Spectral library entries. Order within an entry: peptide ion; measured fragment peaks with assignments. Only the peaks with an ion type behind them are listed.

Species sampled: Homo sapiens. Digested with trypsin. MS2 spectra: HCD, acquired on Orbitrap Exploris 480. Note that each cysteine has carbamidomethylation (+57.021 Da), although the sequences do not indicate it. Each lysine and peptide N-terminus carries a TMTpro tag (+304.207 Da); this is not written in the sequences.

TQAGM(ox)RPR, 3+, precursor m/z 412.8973
112.087	6	immonium R-NH3
157.108	2	y(1)-H2O
175.118	11	y(1)
214.639	3	y(3)(2+)
255.144	5	y(2)-NH3
272.171	18	y(2)
305.214	4	tag ion
391.565	100	precursor-CH4SO(3+)
406.261	13	b(1)
411.245	4	y(3)-NH3
483.265	2	b(6)(2+)
534.319	11	b(2)
568.330	5	y(5)-CH4SO
605.357	2	b(3)
615.301	3	y(5)-NH3
639.367	8	y(6)-CH4SO
662.377	2	b(4)
686.338	3	y(6)-NH3
767.425	7	y(7)-CH4SO
How sure: 0.99